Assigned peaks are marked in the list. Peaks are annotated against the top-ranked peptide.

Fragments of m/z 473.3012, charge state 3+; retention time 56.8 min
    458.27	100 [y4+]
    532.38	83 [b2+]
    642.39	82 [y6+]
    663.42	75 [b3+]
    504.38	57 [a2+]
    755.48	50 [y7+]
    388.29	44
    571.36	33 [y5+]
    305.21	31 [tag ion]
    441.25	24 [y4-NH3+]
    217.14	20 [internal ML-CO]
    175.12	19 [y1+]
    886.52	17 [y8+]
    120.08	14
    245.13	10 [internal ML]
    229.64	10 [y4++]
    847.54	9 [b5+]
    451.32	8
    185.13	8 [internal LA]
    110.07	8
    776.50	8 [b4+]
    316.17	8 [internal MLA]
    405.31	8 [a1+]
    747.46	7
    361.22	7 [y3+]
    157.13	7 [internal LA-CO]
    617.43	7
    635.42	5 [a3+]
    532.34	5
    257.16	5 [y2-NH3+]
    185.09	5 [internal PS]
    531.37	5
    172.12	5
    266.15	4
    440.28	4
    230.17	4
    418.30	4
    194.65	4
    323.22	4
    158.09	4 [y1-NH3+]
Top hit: K[+304.2071]VMLALPSVR
How sure: 95%
Lower-ranked matches: none in contention
Modifications: a TMTpro tag on K1
Molecular formula: C58[13C]7H117N15[15N]2O15S
Calculated monoisotopic mass: 1416.8811 Da
Mass error: +0.5 ppm
Matched intensity: 84%
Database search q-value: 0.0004
Observed mass: 1416.882 Da
Order not fixed by the main ion series: K1-V2, S8-V9

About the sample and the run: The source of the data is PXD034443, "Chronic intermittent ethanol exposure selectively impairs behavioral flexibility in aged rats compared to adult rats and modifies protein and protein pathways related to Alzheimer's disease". Sample source (organism): Rattus norvegicus. The sample: material: hippocampus; time: young adult (8 weeks old at start); tmt mix: ethanol gavage and water gavage rats; fraction: 17. Digest: trypsin. MS instrument: Q Exactive HF.